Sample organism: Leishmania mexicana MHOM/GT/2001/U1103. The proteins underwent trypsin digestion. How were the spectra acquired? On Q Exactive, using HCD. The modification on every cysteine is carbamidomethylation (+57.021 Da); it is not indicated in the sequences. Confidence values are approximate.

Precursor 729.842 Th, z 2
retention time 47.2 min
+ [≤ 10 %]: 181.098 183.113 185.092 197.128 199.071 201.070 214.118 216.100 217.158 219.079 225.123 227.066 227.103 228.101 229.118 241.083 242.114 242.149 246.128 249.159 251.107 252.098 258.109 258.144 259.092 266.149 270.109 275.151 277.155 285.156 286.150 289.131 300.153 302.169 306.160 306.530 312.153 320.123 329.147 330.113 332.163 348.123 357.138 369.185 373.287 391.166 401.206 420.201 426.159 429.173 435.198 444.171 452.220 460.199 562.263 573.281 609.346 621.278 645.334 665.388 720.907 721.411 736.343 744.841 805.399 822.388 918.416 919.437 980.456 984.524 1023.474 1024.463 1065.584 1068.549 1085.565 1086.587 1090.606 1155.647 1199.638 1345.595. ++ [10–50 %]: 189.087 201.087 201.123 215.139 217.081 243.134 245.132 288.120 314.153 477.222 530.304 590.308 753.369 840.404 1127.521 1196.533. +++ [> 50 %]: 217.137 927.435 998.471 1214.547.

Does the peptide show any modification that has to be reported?
Modifications to report: none.

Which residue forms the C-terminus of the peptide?
R, arginine.

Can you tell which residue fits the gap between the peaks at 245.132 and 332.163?
It works out to 87.031, which fits serine (S) (residue mass 87.032).

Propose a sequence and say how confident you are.
LMSEASSYLGNMR [firm, 99%]

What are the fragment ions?
189.087	SE-CO internal
199.071	SE-H2O internal
201.070	MS-H2O internal
201.087	EA internal
217.081	SE internal
217.137	a2
219.079	MS internal
245.132	b2
249.159	YL-CO internal
270.109	SEA-H2O internal
277.155	YL internal
285.156	LGN internal
288.120	SEA internal
289.131	y2-NH3
306.160	y2
314.153	b3-H2O
330.113	MSE-H2O internal
332.163	b3
348.123	MSE internal
420.201	y3
460.199	y4-NH3
477.222	y4
573.281	y5-NH3
590.308	y5
736.343	y6-NH3
753.369	y6
822.388	y7-H2O
840.404	y7
927.435	y8
980.456	y9-H2O
998.471	y9
1127.521	y10
1196.533	y11-H2O
1214.547	y11
1345.595	y12

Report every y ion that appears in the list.
y2, y3, y4, y5, y6, y7, y8, y9, y10, y11 and y12.

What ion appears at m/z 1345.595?
m/z 1345.595 is due to y12, that is, the last 12 residues (MSEASSYLGNMR), charge 1+.